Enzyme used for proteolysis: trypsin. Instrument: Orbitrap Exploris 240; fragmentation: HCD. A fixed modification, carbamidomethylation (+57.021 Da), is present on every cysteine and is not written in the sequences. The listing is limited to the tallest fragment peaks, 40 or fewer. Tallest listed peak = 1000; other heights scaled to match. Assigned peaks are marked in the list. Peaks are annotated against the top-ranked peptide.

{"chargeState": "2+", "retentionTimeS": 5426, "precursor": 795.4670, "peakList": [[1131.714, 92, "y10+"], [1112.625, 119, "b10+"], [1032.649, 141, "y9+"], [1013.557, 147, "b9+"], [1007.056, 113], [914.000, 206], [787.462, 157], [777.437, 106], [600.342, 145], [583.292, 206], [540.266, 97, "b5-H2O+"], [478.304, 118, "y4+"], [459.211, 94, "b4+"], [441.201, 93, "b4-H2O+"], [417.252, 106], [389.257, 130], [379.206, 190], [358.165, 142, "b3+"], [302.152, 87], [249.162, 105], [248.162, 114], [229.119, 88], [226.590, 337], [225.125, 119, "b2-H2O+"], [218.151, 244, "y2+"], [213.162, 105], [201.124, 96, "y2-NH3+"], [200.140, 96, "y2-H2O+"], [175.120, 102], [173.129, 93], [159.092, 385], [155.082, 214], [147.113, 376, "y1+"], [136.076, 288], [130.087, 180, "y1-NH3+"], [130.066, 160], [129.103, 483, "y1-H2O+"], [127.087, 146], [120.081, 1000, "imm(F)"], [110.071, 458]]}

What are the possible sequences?
[Acetyl]-SLDTVDKLVVFLAK (confident)

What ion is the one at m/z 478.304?
m/z 478.304 is identified as y4+, representing the last 4 residues (FLAK), charge 1+.

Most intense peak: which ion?
The ion imm(F) gives the peak at m/z 120.081; it corresponds to the immonium ion of phenylalanine.

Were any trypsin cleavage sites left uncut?
The chain stayed uncut after K7, which makes 1.